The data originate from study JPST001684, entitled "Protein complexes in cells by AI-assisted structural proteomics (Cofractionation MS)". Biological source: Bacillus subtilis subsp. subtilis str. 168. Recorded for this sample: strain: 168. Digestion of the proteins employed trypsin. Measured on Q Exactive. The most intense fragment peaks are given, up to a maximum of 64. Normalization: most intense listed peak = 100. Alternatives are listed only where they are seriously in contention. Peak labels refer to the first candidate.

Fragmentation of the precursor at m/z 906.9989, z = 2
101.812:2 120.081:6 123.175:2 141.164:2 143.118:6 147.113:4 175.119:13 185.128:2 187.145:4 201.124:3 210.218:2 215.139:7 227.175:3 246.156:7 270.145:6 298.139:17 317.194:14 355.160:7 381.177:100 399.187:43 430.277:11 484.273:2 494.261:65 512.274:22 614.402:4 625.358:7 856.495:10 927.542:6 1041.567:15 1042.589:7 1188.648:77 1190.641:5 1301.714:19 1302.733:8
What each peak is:
m/z 175.119: y1
m/z 246.156: y2
m/z 317.194: y3
m/z 430.277: y4
m/z 614.402: y6
m/z 856.495: y8
m/z 927.542: y9
m/z 1041.567: y10
m/z 1188.648: y11
m/z 1301.714: y12
m/z 298.139: b3
m/z 399.187: b4
m/z 512.274: b5
m/z 625.358: b6
m/z 381.177: b4-18
m/z 494.261: b5-18
m/z 270.145: a3
m/z 484.273: a5
m/z 185.128: internal AL
m/z 187.145: internal TL-28
m/z 201.124: internal VT
m/z 215.139: internal TL
m/z 227.175: internal LI
m/z 120.081: F immonium
Peptide matches:
* TN[-17.0265]VTLIFNANQALLAAR - fair